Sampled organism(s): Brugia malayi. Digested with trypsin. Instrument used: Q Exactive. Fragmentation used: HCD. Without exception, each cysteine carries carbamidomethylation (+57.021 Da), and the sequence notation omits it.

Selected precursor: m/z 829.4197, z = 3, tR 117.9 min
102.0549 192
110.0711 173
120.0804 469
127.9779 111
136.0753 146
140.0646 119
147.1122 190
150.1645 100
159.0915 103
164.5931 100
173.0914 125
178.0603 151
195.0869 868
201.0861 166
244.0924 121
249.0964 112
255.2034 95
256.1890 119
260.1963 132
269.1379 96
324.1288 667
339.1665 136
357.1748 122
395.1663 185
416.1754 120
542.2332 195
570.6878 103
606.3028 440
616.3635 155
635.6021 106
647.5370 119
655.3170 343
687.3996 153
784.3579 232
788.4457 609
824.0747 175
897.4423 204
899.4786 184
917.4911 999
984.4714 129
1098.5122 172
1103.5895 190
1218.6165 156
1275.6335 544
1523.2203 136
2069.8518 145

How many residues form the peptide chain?
Peptide length = 23 residues.

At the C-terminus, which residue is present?
It is lysine (K).

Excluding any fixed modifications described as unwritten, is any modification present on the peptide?
The answer is no.

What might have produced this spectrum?
GHEAFLELSNLGDSVETAENLLK
ID confidence: confident

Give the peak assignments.
917.4911 [y8], 195.0869 [b2], 324.1288 [b3], 788.4457 [y7], 1275.6335 [y12], 120.0804 [F immonium], 606.3028 [b11(2+)], 655.3170 [b6], 784.3579 [b7], 897.4423 [b8], 542.2332 [b5], 102.0549 [E immonium], 147.1122 [y1], 1103.5895 [y10], 395.1663 [b4], 899.4786 [y8-H2O], 110.0711 [H immonium], 1098.5122 [b10], 201.0861 [internal EA], 1218.6165 [y11], 616.3635 [y5], 687.3996 [y6], 339.1665 [internal ENL-H2O], 260.1963 [y2], 984.4714 [b9], 173.0914 [internal TA], 357.1748 [internal ENL], 244.0924 [internal EN], 416.1754 [internal TAEN]

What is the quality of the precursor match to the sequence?
The computed m/z is 829.4185; the error is therefore +1.5 ppm.

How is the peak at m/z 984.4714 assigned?
The annotation at m/z 984.4714 is b9, which stands for the first 9 residues (GHEAFLELS), charge 1+.

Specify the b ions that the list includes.
b2, b3, b4, b5, b6, b7, b8, b9, b10 and b11.